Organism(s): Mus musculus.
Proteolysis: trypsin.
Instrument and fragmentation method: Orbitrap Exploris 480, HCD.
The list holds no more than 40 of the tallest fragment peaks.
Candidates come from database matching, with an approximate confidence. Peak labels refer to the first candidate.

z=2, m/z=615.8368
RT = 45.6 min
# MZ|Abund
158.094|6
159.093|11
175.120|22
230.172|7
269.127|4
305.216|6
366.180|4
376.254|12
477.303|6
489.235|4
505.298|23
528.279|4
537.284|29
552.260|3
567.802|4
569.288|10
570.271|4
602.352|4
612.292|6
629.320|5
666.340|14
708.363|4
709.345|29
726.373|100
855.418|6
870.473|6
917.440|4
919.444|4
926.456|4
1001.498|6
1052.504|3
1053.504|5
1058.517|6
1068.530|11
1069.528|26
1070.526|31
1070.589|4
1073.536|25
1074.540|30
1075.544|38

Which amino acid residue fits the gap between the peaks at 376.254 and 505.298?
The interval measures 129.044 and matches glutamate (E), residue mass 129.043.

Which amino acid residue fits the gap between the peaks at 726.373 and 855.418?
The match is glutamate (E): gap 129.045, residue mass 129.043.

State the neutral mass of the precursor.
That works out to 1229.659 Da: (m/z − 1.00728) × 2.

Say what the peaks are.
175.120,y(1) +R
629.320,y(6)
726.373,y(7) +P
855.418,y(8) +E
376.254,b(1) +[TMTpro]-A
505.298,b(2) +E
602.352,b(3) +P
870.473,b(7)
158.094,y(1)-NH3
612.292,y(6)-NH3
709.345,y(7)-NH3
477.303,a(2)
269.127,int. PGGG
366.180,int. PPGGG
552.260,int. PPGGGW
159.093,imm(W)
305.216,whole tag

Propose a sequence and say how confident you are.
[TMTpro]-AEPPGGGWR, confident

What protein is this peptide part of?
C-Jun-amino-terminal kinase-interacting protein 1 (Mapk8ip1, Q9WVI9), residues 341 to 349.